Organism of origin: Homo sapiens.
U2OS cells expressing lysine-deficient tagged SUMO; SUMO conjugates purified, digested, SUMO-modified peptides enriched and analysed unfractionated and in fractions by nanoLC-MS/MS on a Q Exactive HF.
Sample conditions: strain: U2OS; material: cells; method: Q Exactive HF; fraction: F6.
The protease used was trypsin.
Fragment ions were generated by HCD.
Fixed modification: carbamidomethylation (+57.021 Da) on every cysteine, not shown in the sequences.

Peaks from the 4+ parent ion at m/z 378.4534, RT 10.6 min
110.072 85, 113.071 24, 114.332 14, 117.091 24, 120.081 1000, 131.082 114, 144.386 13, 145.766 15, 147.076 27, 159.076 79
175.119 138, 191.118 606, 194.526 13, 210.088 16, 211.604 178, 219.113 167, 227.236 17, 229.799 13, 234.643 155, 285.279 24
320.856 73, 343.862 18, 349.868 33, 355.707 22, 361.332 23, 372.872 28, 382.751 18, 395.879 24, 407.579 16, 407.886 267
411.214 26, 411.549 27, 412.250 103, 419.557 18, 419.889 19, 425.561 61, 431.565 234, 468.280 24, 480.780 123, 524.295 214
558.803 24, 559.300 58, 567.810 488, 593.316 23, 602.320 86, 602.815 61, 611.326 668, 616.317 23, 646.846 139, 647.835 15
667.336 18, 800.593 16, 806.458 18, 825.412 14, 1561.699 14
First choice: AFASSSHLIEHRR (prob. 0.99)
Calculated mass: 1509.7801 Da
Source protein: Zinc finger protein 778 (ZNF778, Q96MU6)
Protein positions: 625-637
Taxon: Homo sapiens
Residues the ladder does not order: A1-F2, I9-E10, H11-R12
Ions assigned: imm H 110.072; imm F 120.081; AS-28 internal 131.082; AS internal 159.076; y1 175.119; a2 191.118; b2 219.113; y3^2 234.643; y7^3 320.856; y8^3 349.868; y5^2 355.707; y10^3 407.886; y6^2 412.250; y11^3 431.565; y3 468.280; y7^2 480.780; y8^2 524.295; y9-18^2 558.803; y9-17^2 559.300; y9^2 567.810; y10-18^2 602.320; y10-17^2 602.815; y10^2 611.326; y11^2 646.846; y6-17 806.458